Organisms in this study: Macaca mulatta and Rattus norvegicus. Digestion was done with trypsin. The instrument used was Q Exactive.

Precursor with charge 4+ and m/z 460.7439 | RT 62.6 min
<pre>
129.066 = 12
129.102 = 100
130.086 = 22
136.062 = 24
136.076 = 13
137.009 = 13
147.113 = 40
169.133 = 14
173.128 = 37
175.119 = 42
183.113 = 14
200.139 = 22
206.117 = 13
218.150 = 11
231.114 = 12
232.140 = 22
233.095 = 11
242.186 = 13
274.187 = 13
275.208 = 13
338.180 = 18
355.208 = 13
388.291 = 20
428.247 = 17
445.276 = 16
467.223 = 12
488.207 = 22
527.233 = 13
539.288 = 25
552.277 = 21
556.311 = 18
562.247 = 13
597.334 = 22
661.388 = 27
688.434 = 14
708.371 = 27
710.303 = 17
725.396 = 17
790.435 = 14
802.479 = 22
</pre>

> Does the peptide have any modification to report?
No modification to report.

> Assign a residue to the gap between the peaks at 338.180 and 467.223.
For a gap of 129.043, the match is glutamate (E), with residue mass 129.043.

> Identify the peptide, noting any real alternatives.
SIHEQDTNINNSVLKK [99%]

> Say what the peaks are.
129.102 = y1-H2O; 130.086 = y1-NH3; 147.113 = y1; 173.128 = a2; 183.113 = b2-H2O; 275.208 = y2; 338.180 = b3; 388.291 = y3; 467.223 = b4; 688.434 = y6; 710.303 = b6; 802.479 = y7

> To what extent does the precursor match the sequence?
Error -1.2 ppm vs. calculated m/z 460.7444.